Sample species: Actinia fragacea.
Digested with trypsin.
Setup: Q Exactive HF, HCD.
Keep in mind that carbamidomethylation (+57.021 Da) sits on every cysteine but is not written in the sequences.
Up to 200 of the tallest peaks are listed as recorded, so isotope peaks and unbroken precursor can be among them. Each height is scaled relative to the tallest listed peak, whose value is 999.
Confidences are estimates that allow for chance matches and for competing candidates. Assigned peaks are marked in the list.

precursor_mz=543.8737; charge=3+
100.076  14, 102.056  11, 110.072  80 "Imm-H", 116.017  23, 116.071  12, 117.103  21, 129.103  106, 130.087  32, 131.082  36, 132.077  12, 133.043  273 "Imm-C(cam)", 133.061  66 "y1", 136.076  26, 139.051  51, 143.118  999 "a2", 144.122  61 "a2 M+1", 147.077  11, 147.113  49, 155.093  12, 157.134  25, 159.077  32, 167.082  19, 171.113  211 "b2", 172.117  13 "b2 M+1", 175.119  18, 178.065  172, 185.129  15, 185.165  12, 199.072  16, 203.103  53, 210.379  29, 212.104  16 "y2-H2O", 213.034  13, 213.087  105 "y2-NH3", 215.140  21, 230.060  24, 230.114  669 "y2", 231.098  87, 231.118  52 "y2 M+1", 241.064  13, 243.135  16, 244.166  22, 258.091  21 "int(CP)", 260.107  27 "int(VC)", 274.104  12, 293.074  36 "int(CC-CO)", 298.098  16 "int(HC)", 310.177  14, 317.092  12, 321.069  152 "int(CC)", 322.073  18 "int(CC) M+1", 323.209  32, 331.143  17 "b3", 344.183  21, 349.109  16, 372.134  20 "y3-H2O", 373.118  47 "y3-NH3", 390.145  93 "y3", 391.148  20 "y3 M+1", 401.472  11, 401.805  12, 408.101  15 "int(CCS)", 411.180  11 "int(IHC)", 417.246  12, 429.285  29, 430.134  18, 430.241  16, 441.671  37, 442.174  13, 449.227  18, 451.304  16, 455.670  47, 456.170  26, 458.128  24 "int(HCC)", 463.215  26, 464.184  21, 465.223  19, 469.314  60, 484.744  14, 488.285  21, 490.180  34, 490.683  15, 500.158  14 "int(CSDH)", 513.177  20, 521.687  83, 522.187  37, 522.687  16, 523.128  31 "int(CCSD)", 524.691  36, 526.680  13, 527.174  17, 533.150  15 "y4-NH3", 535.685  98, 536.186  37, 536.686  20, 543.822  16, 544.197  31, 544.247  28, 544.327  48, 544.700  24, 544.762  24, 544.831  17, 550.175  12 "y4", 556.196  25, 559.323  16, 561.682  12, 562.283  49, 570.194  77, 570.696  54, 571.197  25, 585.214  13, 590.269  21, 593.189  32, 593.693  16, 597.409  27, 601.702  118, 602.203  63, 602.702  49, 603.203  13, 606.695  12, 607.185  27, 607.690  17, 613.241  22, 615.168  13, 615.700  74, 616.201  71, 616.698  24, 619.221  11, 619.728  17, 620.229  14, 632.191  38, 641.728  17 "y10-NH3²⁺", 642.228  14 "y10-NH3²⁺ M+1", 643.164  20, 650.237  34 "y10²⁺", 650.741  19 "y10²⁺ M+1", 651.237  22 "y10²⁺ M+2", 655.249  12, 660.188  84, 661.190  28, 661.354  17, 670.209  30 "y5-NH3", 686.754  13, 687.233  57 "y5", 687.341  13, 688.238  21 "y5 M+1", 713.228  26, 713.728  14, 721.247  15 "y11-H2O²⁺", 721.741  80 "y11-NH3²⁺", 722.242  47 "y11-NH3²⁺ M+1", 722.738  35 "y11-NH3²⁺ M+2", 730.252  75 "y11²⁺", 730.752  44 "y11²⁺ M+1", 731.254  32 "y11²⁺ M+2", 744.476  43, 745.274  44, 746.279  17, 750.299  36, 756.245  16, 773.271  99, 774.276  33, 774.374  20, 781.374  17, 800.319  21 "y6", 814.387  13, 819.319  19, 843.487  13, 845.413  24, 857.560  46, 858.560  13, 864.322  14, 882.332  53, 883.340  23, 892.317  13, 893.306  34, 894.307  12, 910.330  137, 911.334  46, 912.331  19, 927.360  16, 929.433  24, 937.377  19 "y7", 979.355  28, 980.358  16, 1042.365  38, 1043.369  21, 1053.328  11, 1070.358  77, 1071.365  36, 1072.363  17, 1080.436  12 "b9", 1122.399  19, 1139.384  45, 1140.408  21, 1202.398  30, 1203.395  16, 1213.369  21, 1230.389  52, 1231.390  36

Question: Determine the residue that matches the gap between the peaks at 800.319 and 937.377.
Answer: For a gap of 137.058, the match is histidine (H), with residue mass 137.059.

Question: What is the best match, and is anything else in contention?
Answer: AVCCSDHIHCCPN [99%]